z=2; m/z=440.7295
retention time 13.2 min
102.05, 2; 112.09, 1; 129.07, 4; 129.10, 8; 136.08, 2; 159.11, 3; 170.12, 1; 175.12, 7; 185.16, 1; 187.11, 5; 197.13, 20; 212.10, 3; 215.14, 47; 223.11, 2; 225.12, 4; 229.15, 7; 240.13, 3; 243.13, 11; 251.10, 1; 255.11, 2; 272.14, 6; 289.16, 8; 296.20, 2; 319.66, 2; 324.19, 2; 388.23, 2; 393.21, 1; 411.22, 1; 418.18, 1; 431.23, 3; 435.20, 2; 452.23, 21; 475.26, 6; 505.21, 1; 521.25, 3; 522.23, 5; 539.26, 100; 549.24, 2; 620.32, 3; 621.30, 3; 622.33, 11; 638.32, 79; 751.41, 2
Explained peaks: 175.12 y1, 289.16 y2, 452.23 y3, 539.26 y4, 638.32 y5, 319.66 y5^2, 751.41 y6, 243.13 b2, 272.14 y2-NH3, 435.20 y3-NH3, 521.25 y4-H2O, 522.23 y4-NH3, 620.32 y5-H2O, 621.30 y5-NH3, 225.12 b2-H2O, 324.19 b3-H2O, 411.22 b4-H2O, 102.05 a1, 215.14 a2, 159.11 internal-VS-CO, 187.11 internal-VS, 223.11 internal-SY-CO, 251.10 internal-SY, 112.09 Imm-R-NH3, 136.08 Imm-Y
ID: EIVSYNR [almost certain]
Molecular formula: C38H61N11O13
Theoretical neutral mass: 879.4450 Da
Backbone bonds with an ion: 6 of 6
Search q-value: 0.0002
Organism: Akkermansia muciniphila
Measured neutral mass: 879.444 Da

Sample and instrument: The sample analysed here came from Akkermansia muciniphila ATCC BAA-835. Conditions of this sample: strain: MucT (ATCC BAA-835); material: cells; medium: basal medium; treatment: vehicle control; time: 21 h. Digestion: trypsin. Instrument: Orbitrap Exploris 480 (fragmentation by HCD).